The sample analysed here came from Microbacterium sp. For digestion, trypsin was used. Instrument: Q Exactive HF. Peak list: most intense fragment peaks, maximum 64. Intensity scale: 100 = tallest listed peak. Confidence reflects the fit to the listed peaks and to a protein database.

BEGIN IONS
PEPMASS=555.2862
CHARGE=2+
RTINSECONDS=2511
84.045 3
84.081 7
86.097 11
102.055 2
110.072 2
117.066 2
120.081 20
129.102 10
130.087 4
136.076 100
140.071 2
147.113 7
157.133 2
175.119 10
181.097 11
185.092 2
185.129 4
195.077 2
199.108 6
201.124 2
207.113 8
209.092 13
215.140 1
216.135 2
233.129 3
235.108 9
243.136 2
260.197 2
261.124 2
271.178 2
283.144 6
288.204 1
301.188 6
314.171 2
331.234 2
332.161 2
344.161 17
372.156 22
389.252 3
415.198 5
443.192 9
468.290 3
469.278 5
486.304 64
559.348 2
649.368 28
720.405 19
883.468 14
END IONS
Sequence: EPYAYPTLR (secure)
PTMs: none; Formula: C52H76N12O15; Calculated monoisotopic mass: 1108.5553 Da; Backbone bonds with an ion: 7 of 8; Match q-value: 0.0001; Stretches of unproven order: E1-P2
Peak labels:
ion	m/z
imm. E-H2O	84.05
imm. L/I	86.10
a_1	102.06
imm. Y	136.08
y_1	175.12
a_2	199.11
int YA-CO	207.11
b_2-H2O	209.09
int TL	215.14
int PY-CO	233.13
int YA	235.11
int PY	261.12
y_2-NH3	271.18
y_2	288.20
int PYA	332.16
b_3-H2O	372.16
y_3	389.25
b_4-H2O	443.19
y_4-H2O	468.29
y_4-NH3	469.28
y_4	486.30
y_5	649.37
y_6	720.41
y_7	883.47